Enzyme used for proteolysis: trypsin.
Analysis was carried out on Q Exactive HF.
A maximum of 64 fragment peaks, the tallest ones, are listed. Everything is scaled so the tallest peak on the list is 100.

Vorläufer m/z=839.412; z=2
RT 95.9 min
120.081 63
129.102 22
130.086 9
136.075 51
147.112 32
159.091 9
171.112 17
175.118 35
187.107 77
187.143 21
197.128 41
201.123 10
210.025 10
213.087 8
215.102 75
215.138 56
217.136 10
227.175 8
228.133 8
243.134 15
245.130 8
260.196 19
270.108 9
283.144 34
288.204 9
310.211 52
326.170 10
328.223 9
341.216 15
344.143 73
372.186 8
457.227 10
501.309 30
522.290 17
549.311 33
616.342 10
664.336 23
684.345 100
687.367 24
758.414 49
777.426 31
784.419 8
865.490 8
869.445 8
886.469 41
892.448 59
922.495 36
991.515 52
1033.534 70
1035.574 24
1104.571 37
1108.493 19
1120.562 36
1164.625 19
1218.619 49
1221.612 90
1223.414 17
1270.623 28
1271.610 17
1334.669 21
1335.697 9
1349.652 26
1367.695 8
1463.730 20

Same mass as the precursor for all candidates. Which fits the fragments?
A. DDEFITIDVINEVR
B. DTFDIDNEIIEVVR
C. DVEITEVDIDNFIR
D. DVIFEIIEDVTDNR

C = DVEITEVDIDNFIR. Matched fragment ions of the b and y series: 1 for A, 1 for B, 14 for C and 3 for D.

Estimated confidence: 90%
Assignments:
imm F: 120.08
y(1): 175.12
a(2): 187.11
b(2): 215.10
y(2): 288.20
b(3): 344.14
b(4): 457.23
y(4): 549.31
y(5): 664.34
y(6): 777.43
y(7): 892.45
y(8): 991.52
y(9): 1120.56
y(10): 1221.61
y(11): 1334.67
y(12): 1463.73